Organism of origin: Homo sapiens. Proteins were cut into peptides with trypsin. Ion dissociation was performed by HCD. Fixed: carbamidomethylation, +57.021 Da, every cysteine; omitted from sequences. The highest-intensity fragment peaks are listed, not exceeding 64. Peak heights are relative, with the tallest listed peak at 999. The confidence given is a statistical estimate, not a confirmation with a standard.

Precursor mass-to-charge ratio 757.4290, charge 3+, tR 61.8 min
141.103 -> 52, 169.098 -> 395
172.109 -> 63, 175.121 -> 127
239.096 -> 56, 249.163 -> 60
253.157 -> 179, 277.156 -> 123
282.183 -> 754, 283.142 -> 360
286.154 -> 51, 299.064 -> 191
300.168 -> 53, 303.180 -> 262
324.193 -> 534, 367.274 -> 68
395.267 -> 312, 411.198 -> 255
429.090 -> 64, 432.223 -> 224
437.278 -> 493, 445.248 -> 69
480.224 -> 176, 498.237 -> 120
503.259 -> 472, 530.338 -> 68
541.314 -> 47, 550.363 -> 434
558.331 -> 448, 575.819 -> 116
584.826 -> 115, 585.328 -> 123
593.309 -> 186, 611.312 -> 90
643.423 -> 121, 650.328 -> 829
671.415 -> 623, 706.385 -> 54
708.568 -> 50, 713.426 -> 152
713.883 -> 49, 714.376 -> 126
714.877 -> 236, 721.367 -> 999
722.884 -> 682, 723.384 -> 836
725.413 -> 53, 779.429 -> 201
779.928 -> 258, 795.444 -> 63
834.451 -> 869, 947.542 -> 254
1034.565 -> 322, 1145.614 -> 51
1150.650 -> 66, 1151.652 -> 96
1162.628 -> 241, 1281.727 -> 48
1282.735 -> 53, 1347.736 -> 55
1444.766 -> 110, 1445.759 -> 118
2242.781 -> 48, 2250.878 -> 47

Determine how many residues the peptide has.
The peptide is 20 residues long.

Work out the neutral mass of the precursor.
2269.265 Da, which is the difference m/z − 1.00728 multiplied by 3.

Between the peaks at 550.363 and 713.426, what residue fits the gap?
Gap: 163.063 | Match: tyrosine (Y) | Residue mass: 163.063

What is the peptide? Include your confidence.
[Acetyl]-IPALLYLPGQQSLLAFAEQR
Conf.: confident

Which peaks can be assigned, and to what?
175.121 y1 +R
303.180 y2 +Q
432.223 y3 +E
503.259 y4 +A
650.328 y5 +F
721.367 y6 +A
834.451 y7 +L
947.542 y8 +L
1034.565 y9 +S
1162.628 y10 +Q
1444.766 y13 +PGQ
722.884 y13^2
779.429 y14^2 +L
253.157 b2 +[Acetyl]-IP
324.193 b3 +A
437.278 b4 +L
550.363 b5 +L
713.426 b6 +Y
286.154 y2-NH3
1145.614 y10-NH3
713.883 y13-H2O^2
714.376 y13-NH3^2
141.103 int PA-CO
169.098 int PA
249.163 int LY-CO
277.156 int LY
282.183 int PAL
283.142 int PGQ
395.267 int PALL
411.198 int PGQQ
498.237 int PGQQS
558.331 int PALLY
671.415 int PALLYL
723.384 y13^2 M+1
779.928 y14^2 M+1
1445.759 y13 M+1

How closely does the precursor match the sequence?
The calculated m/z equals 757.4230; accordingly, the error equals +8.0 ppm.

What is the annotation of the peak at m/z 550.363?
m/z 550.363 is labelled b5, which refers to the first 5 residues (IPALL), charge 1+.

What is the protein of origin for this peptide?
Sialidase-2 (NEU2, Q9Y3R4), residues 22 to 41.